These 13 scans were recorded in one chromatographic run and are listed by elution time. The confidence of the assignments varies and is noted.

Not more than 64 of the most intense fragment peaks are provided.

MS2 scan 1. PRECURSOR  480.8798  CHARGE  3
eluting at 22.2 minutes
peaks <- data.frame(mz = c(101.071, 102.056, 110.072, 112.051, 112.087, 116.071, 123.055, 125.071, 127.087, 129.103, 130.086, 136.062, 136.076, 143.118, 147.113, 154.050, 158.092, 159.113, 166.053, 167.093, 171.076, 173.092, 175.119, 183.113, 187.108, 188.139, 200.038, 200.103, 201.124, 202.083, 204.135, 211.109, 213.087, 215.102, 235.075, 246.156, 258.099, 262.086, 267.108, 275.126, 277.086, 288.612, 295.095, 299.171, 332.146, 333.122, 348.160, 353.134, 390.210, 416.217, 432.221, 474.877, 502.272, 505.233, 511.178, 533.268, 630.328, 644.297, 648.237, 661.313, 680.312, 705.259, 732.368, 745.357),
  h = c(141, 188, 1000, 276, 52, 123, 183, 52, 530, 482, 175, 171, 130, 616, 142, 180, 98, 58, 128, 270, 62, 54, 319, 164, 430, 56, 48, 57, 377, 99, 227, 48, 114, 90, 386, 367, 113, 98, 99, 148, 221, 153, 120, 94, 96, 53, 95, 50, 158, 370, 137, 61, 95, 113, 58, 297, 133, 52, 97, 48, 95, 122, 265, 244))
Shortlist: {"HHEDEIDH[+57.0215]HSK": "15%", "HHEDEIDHH[+57.0215]SK": "15%"}
Measured neutral mass: 1439.618 Da
What each peak is under the best match:
102.06 → immonium E
110.07 → immonium H
129.10 → y1-H2O
130.09 → y1-NH3
147.11 → y1
275.13 → b2
332.15 → y5-NH3++
474.88 → p-H2O+++
648.24 → b5
680.31 → y5

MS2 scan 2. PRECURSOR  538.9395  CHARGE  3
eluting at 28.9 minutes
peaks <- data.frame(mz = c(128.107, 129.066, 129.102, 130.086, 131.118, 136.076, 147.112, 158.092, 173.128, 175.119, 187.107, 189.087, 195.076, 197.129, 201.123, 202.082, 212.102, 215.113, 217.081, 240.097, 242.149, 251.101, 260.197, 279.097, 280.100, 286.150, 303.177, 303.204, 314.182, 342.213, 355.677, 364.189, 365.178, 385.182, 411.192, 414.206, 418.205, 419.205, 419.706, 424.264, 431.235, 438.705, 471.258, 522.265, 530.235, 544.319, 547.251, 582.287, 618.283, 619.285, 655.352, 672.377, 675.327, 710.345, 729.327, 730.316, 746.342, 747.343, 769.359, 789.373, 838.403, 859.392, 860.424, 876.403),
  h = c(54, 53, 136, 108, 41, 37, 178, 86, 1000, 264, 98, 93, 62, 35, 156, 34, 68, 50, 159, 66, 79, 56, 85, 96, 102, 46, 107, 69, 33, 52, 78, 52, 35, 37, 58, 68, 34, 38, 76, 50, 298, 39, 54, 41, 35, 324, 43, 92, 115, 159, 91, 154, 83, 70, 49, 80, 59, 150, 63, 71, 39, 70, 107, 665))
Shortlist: {"QQQEKLLAEEN[+0.9840]QR": "60%"}
Measured neutral mass: 1613.797 Da
What each peak is:
158.09 → y1-NH3
175.12 → y1
240.10 → b2-NH3
286.15 → y2-NH3
303.18 → y2
385.18 → b3
418.21 → y3
547.25 → y4
729.33 → y6-H2O
860.42 → y7

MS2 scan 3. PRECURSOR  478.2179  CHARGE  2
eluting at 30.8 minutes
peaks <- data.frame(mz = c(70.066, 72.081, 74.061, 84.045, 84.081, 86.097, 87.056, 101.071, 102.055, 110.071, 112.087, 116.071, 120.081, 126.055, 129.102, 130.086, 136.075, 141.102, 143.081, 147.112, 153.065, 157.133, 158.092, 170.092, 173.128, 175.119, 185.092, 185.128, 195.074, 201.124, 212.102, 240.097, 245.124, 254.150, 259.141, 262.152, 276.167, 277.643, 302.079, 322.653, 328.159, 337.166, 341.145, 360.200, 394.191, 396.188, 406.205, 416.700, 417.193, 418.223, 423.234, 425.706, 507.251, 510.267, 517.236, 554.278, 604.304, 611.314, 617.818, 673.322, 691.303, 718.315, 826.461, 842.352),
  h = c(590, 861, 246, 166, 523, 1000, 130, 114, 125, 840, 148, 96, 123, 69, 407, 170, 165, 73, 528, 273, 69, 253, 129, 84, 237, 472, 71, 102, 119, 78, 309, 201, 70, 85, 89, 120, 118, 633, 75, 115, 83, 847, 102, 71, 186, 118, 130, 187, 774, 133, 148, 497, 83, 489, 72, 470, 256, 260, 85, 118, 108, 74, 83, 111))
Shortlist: unidentified
Measured neutral mass: 954.421 Da

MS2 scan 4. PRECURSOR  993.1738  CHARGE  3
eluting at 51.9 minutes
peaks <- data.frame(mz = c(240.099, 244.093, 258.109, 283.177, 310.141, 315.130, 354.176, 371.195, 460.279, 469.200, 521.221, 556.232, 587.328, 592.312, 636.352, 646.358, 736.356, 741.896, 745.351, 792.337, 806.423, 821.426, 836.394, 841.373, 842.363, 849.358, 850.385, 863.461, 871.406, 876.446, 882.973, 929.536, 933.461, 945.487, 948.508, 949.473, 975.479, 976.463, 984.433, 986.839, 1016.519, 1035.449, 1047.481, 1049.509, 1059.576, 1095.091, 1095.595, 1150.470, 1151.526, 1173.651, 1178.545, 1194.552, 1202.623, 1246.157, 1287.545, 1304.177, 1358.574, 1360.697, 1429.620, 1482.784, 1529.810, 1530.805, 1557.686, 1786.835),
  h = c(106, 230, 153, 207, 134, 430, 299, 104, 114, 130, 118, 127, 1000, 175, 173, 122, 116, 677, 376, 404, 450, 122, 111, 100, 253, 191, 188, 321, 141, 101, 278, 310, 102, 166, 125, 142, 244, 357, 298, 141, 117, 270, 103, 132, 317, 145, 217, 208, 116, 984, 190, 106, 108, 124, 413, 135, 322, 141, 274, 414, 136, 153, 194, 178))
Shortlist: {"QELDSSQAPQQPGKPPDPGRPPQHGLSK via the M+1 peak": "90%"}
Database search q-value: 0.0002
Protein's organism: Mus musculus
Measured neutral mass: 2976.500 Da (M+1 peak)
Residues the ladder does not order: Q1-E2, S6-Q7, P9-Q11, P12-K14, P15-D17, P18-R20, P21-K28
What each peak is:
240.10 → b2-H2O
258.11 → b2
283.18 → internal-PGK
310.14 → internal-PPD
354.18 → internal-PQQ
371.20 → b3
469.20 → b4-NH3
556.23 → b5-NH3
587.33 → y11++
592.31 → internal-PGKPPD
636.35 → internal-PQQPGK
741.90 → y14++
836.39 → b16-NH3++
841.37 → b8-H2O
842.36 → b8-NH3
863.46 → y8
882.97 → y17++
986.84 → p-H2O+++
1059.58 → y20++
1095.09 → y21++
1095.60 → y21++ M+1
1173.65 → y11
1194.55 → b11-H2O
1202.62 → y23++
1246.16 → y24++
1482.78 → y14
1786.84 → b17-NH3

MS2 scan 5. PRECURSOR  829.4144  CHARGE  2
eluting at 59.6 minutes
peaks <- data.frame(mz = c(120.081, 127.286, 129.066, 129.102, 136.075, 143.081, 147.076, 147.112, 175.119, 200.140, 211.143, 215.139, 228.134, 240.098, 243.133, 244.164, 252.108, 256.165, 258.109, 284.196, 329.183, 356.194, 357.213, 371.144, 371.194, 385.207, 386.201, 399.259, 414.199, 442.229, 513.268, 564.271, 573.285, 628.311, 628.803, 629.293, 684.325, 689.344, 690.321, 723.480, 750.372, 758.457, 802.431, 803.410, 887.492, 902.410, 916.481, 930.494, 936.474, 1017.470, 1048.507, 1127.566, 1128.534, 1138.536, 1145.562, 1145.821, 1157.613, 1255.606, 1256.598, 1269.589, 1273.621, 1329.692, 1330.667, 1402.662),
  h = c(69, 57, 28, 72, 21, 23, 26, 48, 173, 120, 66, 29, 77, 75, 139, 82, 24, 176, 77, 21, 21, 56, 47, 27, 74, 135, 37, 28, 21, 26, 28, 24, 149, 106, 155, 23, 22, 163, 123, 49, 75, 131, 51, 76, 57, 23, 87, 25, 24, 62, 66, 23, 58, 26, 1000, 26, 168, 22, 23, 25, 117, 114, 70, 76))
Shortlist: no reliable match
Measured neutral mass: 1656.814 Da

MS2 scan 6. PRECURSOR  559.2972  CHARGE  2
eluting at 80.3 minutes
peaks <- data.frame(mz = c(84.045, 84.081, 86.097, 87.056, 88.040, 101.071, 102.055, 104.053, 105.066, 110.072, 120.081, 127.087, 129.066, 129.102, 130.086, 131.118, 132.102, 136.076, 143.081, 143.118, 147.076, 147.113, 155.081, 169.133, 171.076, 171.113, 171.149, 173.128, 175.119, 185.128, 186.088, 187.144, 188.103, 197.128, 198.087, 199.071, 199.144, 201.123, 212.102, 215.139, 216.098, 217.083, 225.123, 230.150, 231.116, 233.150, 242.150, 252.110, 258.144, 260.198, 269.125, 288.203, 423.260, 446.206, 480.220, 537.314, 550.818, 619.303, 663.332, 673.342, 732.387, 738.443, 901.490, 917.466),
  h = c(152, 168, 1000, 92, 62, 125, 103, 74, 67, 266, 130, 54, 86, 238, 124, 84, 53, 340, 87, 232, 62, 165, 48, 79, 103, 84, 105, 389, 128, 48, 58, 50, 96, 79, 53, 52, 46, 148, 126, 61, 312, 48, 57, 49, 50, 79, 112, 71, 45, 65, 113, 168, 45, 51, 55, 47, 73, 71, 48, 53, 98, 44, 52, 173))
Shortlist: {"SIGQLESDLR": "85%"}
Precursor error: +2.1 ppm
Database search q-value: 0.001
Protein's organism: Mus musculus
Measured neutral mass: 1116.580 Da
Peptide ends: one end was not made by the enzyme
Residues the ladder does not order: S1-I2, E6-D8
What each peak is:
84.05 → immonium E-H2O
86.10 → immonium L/I
88.04 → immonium D
101.07 → immonium Q
102.06 → immonium E
173.13 → a2
175.12 → y1
201.12 → b2
230.15 → a3
258.14 → b3
288.20 → y2
619.30 → y5
732.39 → y6
917.47 → y8

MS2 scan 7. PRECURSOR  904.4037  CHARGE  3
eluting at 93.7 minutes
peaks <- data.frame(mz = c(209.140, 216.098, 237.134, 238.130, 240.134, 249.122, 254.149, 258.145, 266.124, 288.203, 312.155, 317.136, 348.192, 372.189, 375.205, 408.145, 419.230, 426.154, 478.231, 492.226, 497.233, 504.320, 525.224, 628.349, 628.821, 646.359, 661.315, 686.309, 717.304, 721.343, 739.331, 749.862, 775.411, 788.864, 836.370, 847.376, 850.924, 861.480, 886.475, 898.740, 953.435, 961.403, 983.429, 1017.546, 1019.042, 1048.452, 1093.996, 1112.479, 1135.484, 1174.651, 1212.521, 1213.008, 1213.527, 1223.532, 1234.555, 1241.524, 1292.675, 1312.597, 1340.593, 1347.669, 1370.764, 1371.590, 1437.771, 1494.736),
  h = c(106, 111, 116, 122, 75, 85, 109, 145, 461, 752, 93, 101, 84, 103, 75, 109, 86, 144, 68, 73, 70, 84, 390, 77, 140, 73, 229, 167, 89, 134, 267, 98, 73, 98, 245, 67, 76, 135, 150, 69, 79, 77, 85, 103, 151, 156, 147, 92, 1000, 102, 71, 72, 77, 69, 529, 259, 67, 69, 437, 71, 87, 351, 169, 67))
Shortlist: {"H[+57.0215]AC[+57.0215]VPVDFEEVHVSSNADEEDIR": "65%", "[+57.0215]-HAC[+57.0215]VPVDFEEVHVSSNADEEDIR": "10%"}
Measured neutral mass: 2710.189 Da
What each peak is under the best match:
209.14 → internal-VH-CO
237.13 → internal-VH
238.13 → a2
266.12 → b2
288.20 → y2
312.16 → internal-PVD
408.15 → b3-H2O
426.15 → b3
492.23 → b8++
525.22 → b4
661.32 → y5
686.31 → y12++
717.30 → internal-PVDFEE
721.34 → b6
739.33 → b12++
788.86 → b13++
836.37 → b7
847.38 → y7
983.43 → b8
1048.45 → y9
1094.00 → y19++
1112.48 → b9
1135.48 → y10
1213.53 → a10
1223.53 → y21++
1234.56 → y11
1241.52 → b10
1312.60 → a11
1340.59 → b11

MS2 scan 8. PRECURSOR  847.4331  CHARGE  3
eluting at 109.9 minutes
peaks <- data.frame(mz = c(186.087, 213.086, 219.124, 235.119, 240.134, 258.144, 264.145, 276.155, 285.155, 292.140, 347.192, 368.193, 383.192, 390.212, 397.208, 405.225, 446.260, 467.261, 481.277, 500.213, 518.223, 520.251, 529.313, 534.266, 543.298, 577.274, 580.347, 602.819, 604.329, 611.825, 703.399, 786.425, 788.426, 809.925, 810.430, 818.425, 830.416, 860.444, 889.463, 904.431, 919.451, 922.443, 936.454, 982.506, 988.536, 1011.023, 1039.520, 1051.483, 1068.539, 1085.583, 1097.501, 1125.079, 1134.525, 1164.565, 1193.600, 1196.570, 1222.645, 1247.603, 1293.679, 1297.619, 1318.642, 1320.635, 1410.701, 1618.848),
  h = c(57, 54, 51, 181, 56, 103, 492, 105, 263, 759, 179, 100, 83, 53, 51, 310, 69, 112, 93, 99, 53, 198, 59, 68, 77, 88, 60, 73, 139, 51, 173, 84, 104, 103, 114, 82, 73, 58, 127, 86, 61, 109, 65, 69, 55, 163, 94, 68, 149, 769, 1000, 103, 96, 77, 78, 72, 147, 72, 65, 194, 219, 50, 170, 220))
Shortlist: {"DLNATFQTEKIGHPHGLQ[+0.9840]ITYR": "50%"}
Measured neutral mass: 2539.277 Da
What each peak is:
543.30 → y9++
602.82 → y10-H2O++
611.83 → y10++
988.54 → y8
1068.54 → y9-NH3
1085.58 → y9
1222.65 → y10

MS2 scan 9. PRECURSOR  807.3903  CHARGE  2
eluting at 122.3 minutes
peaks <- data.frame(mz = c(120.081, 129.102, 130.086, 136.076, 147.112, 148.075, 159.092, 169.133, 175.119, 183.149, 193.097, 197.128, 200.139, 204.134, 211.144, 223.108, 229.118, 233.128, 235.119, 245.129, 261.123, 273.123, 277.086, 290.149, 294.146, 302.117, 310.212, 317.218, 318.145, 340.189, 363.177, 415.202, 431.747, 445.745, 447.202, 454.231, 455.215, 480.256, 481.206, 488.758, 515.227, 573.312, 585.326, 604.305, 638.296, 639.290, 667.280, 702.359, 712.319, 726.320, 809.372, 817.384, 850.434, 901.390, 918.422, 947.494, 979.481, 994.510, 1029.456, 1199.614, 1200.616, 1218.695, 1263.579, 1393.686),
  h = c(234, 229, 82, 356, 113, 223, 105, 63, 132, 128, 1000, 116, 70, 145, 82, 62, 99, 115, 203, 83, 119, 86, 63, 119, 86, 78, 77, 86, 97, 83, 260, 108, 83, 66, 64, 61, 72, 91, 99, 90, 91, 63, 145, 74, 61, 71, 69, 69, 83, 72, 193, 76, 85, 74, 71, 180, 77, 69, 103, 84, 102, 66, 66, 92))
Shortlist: {"[+57.0215]-YPYWPHQPIENL": "90%"}
Precursor error: -0.9 ppm
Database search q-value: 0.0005
Protein's organism: Mus musculus
Measured neutral mass: 1612.766 Da
Residues the ladder does not order: P8-L12
What each peak is:
136.08 → immonium Y
159.09 → immonium W
193.10 → a1
229.12 → y2-NH3
290.15 → a2
318.15 → b2
363.18 → internal-PHQ
447.20 → internal-PYW
454.23 → internal-PIEN
481.21 → b3
515.23 → b7++
573.31 → internal-PHQPI
585.33 → y5
639.29 → a4
667.28 → b4
702.36 → internal-PHQPIE
809.37 → internal-PYWPHQ
850.43 → y7
901.39 → b6
947.49 → y8
1029.46 → b7
1393.69 → y11

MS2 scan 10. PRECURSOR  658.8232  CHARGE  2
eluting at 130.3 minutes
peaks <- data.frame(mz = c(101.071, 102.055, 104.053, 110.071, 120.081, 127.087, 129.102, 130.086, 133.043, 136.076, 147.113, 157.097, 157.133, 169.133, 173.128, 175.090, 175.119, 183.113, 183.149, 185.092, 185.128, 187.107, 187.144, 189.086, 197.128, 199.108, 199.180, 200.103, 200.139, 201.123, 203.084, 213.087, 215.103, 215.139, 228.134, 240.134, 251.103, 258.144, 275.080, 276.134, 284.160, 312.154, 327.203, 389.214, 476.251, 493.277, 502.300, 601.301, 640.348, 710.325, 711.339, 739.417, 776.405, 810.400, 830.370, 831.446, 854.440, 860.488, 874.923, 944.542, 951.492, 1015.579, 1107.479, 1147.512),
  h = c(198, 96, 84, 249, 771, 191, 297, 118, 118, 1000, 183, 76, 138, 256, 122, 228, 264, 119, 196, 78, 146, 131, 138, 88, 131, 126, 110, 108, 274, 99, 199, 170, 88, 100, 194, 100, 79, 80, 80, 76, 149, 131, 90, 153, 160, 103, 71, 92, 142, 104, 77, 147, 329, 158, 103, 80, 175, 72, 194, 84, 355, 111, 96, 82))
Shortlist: {"AMYPDVFAQFK": "99%"}
Precursor error: +3.6 ppm
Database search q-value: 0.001
Measured neutral mass: 1315.632 Da
Peptide ends: one end was not made by the enzyme
Residues the ladder does not order: A1-M2, A8-F10
What each peak is:
101.07 → immonium Q
104.05 → immonium M
120.08 → immonium F
129.10 → y1-H2O
130.09 → y1-NH3
136.08 → immonium Y
147.11 → y1
175.09 → a2
203.08 → b2
312.15 → internal-PDV
476.25 → y8++
493.28 → y4
640.35 → y5
739.42 → y6
854.44 → y7
951.49 → y8

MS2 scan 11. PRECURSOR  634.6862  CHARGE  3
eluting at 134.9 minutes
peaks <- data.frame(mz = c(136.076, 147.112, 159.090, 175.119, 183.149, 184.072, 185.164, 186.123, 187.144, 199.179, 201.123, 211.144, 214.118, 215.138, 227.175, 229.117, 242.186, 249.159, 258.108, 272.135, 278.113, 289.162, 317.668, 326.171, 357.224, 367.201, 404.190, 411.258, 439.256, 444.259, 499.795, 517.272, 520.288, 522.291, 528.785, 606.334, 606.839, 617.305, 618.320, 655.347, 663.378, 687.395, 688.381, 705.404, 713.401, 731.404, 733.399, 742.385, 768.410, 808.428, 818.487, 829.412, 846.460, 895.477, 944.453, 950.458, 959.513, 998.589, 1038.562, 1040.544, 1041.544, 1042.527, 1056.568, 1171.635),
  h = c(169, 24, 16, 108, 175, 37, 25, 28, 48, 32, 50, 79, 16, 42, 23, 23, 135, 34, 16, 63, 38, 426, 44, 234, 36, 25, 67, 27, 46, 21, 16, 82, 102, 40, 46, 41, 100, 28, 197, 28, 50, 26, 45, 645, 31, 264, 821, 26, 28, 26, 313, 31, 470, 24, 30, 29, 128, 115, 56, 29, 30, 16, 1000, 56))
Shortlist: {"RLSYNVIPLN[+0.9840]LTLDNR": "99%"}
Precursor error: -0.2 ppm
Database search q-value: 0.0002
Protein's organism: Mus musculus
Measured neutral mass: 1901.037 Da
Residues the ladder does not order: R1-S3, L9-N10
What each peak is:
136.08 → immonium Y
175.12 → y1
183.15 → internal-IP-CO
186.12 → internal-NV-CO
187.14 → internal-LT-CO
201.12 → internal-LS
211.14 → internal-IP
214.12 → internal-NV
215.14 → internal-LT
229.12 → internal-LN[+0.9840]
272.14 → y2-NH3
278.11 → internal-YN
289.16 → y2
317.67 → b5++
326.17 → internal-PLN[+0.9840]
357.22 → b3
367.20 → b6++
404.19 → y3
439.26 → internal-IPLN[+0.9840]
517.27 → y4
520.29 → b4
528.79 → y9++
617.31 → b5-NH3
618.32 → y5
705.40 → a6
731.40 → y6
733.40 → b6
829.41 → y7-NH3
959.51 → y8
1038.56 → y9-H2O
1056.57 → y9

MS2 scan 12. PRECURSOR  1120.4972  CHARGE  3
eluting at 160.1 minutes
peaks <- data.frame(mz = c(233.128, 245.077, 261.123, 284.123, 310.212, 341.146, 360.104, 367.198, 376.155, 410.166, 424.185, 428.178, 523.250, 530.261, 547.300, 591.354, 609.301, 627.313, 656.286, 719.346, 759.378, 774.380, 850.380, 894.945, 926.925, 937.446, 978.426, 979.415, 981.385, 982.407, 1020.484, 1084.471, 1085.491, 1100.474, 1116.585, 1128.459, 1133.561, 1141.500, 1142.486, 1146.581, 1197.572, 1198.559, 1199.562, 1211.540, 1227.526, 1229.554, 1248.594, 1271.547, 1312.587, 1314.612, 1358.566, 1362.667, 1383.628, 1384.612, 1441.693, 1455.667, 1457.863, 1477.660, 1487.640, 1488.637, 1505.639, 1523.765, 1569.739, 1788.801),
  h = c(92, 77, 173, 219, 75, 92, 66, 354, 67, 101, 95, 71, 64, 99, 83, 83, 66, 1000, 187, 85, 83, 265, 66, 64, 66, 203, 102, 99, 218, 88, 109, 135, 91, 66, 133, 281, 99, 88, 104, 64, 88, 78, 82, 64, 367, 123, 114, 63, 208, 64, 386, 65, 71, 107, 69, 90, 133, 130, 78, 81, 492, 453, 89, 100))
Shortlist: {"DEDAENLGHFVMFPAN[+0.9840]GSIDLM[+15.9949]YFPYYGK via the M+2 peak": "90%"}
Protein's organism: Mus musculus
Measured neutral mass: 3358.470 Da (M+2 peak)
Residues the ladder does not order: D1-E2, A4-H9, P14-N16, G17-I19, Y27-K29
What each peak is:
233.13 → internal-PY-CO
245.08 → b2
261.12 → internal-PY
284.12 → internal-PAN[+0.9840]
341.15 → internal-PAN[+0.9840]G
360.10 → b3
367.20 → y3
376.16 → internal-DLM[+15.9949]
424.19 → internal-PYY
428.18 → internal-PAN[+0.9840]GS
530.26 → y4
627.31 → y5
774.38 → y6
926.93 → y16++
937.45 → y7
981.39 → b9
1020.48 → y8-CH4SO
1084.47 → y8
1128.46 → b10
1133.56 → y9-CH4SO
1197.57 → y9
1227.53 → b11
1248.59 → y10-CH4SO
1312.59 → y10
1358.57 → b12
1455.67 → y25-NH3++
1505.64 → b13
1569.74 → y13

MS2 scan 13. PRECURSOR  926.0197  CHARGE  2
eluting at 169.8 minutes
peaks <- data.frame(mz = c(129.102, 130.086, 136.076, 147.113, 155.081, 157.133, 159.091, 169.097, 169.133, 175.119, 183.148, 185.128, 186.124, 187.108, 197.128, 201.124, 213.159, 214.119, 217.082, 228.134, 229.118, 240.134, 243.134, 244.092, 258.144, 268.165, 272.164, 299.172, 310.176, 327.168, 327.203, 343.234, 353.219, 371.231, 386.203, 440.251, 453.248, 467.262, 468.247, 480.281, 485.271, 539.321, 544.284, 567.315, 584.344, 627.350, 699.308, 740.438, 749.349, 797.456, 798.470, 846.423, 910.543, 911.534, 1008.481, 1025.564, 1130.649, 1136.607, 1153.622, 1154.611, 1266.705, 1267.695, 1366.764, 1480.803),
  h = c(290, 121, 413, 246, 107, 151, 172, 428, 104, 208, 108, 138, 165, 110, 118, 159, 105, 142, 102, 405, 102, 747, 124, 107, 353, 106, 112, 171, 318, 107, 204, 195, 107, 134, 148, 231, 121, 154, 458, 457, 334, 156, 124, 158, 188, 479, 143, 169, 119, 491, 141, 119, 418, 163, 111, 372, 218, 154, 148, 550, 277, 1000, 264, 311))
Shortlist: {"VSALNVLQ[+0.9840]DLGLFGLYK": "98%"}
Precursor error: +3.2 ppm
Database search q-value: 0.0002
Protein's organism: Mus musculus
Measured neutral mass: 1850.025 Da
Residues the ladder does not order: V1-S2, G14-L15
What each peak is:
129.10 → y1-H2O
130.09 → y1-NH3
136.08 → immonium Y
147.11 → y1
157.13 → internal-AL-CO
169.10 → b2-H2O
185.13 → internal-AL
186.12 → internal-NV-CO
187.11 → b2
201.12 → internal-DL-CO
213.16 → internal-VL
214.12 → internal-NV
228.13 → internal-LN
229.12 → internal-DL
240.13 → b3-H2O
243.13 → internal-LQ[+0.9840]
258.14 → b3
299.17 → internal-ALN
310.18 → y2
327.20 → internal-LNV
343.23 → a4
353.22 → b4-H2O
371.23 → b4
386.20 → internal-SALN
467.26 → b5-H2O
468.25 → b5-NH3
480.28 → y4
485.27 → b5
567.32 → b6-NH3
584.34 → b6
627.35 → y5
740.44 → y6
797.46 → y7
910.54 → y8
1025.56 → y9
1136.61 → y10-H2O
1154.61 → y10
1267.70 → y11
1366.76 → y12
1480.80 → y13

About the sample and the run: Organism of origin: Mus musculus. Digestion was done with trypsin. Spectra from Q Exactive Plus, fragmentation method HCD.